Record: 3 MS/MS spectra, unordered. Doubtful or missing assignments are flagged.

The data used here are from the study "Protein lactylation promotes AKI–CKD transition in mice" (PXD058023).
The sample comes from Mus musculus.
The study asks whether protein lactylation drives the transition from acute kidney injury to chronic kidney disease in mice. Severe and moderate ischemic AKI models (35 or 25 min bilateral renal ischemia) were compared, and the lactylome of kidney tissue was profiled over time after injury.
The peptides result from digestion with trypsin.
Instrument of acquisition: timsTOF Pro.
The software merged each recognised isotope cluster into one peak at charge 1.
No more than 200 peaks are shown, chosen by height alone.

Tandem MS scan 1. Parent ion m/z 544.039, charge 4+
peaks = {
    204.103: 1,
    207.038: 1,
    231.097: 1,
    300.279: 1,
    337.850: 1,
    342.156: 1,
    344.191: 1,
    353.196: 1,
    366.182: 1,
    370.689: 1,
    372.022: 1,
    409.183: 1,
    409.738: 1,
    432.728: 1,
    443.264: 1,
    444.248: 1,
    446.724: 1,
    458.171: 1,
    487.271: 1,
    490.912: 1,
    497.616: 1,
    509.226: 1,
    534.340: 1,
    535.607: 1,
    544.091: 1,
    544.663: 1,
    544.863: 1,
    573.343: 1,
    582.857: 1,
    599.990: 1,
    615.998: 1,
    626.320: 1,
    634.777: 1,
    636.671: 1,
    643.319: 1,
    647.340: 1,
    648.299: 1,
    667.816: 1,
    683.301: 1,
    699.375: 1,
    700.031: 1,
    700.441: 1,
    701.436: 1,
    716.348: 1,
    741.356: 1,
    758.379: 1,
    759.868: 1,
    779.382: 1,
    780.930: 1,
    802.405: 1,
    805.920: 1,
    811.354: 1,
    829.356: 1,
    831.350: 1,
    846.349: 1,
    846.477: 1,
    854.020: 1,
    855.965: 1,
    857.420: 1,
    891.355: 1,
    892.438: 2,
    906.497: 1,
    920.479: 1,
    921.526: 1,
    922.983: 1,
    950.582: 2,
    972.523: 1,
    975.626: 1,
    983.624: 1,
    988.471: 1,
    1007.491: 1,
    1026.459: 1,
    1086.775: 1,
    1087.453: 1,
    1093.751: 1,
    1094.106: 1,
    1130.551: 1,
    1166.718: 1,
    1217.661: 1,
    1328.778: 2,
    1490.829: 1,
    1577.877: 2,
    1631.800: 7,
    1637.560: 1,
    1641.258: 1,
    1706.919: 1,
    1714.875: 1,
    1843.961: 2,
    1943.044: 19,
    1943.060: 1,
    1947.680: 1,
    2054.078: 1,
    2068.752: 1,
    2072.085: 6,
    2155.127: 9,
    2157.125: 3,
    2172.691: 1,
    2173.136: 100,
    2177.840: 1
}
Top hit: TEVHESYYK(hib)HLKPLQSK
Certainty: unlikely, 30%
Annotation: 700.441 = y6, 950.582 = y8, 582.857 = y9++, 443.264 = y10+++, 1490.829 = y11, 497.616 = y11+++, 1577.877 = y12, 1706.919 = y13, 1843.961 = y14, 1943.044 = y15, 2072.085 = y16, 231.097 = b2, 683.301 = b6, 342.156 = b6++, 647.340 = b15+++, 344.191 = y3-H2O, 780.930 = y12-NH3++, 2054.078 = y16-H2O, 2173.136 = p

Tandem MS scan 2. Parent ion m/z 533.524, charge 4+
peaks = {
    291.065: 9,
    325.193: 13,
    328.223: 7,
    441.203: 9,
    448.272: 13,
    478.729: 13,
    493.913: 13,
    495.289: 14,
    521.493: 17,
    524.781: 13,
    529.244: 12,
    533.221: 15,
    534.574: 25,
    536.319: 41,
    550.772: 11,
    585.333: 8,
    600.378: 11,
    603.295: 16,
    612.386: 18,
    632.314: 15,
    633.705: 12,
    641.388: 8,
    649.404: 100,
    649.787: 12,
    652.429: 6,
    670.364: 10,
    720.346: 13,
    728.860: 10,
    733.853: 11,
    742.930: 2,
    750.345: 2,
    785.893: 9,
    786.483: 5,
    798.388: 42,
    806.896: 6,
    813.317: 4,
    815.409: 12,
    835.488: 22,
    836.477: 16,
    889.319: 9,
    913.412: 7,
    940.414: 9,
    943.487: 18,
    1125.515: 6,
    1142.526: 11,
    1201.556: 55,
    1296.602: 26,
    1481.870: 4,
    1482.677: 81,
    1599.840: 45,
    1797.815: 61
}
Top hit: GKC(cam)TTDHISAAGPWLK(hib)FR
Certainty: possible, 40%
Annotation: 536.319 = y3, 649.404 = y4, 835.488 = y5, 495.289 = y7++, 913.412 = b8, 1142.526 = b11, 1296.602 = b13, 1482.677 = b14, 798.388 = b15++, 1125.515 = b11-NH3

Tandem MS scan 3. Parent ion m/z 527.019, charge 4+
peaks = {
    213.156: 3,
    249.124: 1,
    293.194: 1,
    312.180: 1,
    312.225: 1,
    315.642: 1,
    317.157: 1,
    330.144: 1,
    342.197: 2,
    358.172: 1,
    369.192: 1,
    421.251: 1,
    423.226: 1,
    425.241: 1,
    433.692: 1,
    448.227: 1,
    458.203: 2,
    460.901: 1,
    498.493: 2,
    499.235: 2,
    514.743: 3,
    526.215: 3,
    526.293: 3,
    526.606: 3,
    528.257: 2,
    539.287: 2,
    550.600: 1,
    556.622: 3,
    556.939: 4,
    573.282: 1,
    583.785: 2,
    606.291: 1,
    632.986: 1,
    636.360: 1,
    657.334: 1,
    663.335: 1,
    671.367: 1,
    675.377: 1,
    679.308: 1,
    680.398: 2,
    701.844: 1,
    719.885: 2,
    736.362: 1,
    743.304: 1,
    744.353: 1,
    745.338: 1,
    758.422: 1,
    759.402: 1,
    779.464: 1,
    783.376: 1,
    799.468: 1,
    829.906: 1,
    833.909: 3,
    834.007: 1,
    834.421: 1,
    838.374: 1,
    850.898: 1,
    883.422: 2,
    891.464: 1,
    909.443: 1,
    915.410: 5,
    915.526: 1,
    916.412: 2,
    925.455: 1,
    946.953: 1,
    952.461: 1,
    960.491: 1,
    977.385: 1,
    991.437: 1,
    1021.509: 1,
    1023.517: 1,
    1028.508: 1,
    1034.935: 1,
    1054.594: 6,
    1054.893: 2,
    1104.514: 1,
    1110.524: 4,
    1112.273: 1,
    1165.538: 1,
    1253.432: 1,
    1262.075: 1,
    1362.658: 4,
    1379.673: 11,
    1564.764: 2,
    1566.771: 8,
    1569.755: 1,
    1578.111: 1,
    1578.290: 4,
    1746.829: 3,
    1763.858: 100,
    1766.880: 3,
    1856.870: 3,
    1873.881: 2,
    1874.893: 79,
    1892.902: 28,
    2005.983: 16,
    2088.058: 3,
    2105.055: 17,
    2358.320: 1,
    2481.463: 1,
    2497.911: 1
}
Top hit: VLEPTWK(hib)HIGDGC(cam)HLTR
Certainty: probable, 85%
Molecular formula: C93H145N27O27S; Theoretical neutral mass: 2104.0524 Da; Explained intensity: 70%; Bond coverage: 9 of 16; Taxon: Mus musculus
Annotation: 915.410 = y8, 458.203 = y8++, 1028.508 = y9, 514.743 = y9++, 1165.538 = y10, 1379.673 = y11, 783.376 = y12++, 833.909 = y13++, 1763.858 = y14, 1892.902 = y15, 946.953 = y15++, 2005.983 = y16, 213.156 = b2, 342.197 = b3, 539.287 = b8++, 1362.658 = y11-NH3, 1746.829 = y14-NH3, 1874.893 = y15-H2O, 421.251 = b4-H2O, 701.844 = b12-NH3++, 2105.055 = p, 916.412 = y8 isotope